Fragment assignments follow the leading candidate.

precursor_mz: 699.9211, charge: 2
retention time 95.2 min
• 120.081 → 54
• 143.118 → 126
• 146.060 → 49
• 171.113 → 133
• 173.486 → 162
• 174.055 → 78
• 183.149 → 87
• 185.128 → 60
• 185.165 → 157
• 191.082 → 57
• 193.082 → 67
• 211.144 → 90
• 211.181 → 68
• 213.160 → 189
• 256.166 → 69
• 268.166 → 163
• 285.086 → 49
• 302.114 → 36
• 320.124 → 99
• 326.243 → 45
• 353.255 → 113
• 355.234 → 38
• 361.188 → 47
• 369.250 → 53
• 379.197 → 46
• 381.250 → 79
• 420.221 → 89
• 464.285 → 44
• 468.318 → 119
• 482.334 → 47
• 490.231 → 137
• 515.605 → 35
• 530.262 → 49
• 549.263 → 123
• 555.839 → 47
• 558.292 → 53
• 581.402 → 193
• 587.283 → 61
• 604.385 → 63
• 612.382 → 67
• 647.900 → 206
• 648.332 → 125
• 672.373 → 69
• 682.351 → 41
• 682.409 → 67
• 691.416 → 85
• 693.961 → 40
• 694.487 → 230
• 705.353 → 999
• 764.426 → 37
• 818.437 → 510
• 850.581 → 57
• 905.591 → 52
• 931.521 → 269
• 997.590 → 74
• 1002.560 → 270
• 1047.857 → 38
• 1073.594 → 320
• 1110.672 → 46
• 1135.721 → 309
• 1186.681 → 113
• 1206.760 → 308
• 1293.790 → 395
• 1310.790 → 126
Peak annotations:
193.082  y2+ +SS
420.221  y4+ +RA
549.263  y5+ +E
648.332  y6+ +V
705.353  y7+ +G
818.437  y8+ +L
931.521  y9+ +L
1002.560  y10+ +A
1073.594  y11+ +A
1186.681  y12+ +L
213.160  b2+ +VL
326.243  b3+ +L
468.318  b5+ +AA
581.402  b6+ +L
694.487  b7+ +L
850.581  b9+ +GV
1135.721  b11+ +ER
1206.760  b12+ +A
1293.790  b13+ +S
185.165  a2+
143.118  internal-LG-CO
171.113  internal-LG
185.128  internal-LA
256.166  internal-LAA
355.234  internal-ALLG
369.250  internal-LLAA
Call: VLLAALLGVERASS
Probability correct: 99%
Other contenders: none
Modifications: none | Theoretical neutral mass: 1397.8242 Da | Share of listed intensity explained: 66% | Protein match: Lymphocyte antigen 6E (LY6E, Q16553) | Residues: 7-20

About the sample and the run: Taxonomy: Homo sapiens. The sample: run type: fraction series; strain: SK-N-MC expressing HLA-A*02:01; material: cells; health: Ewing sarcoma; treatment: untreated; extract: HLA class I peptides (bb7.2 immunoprecipitation); fraction: 3. Protease digestion: not performed. Instrument of acquisition: Orbitrap Fusion.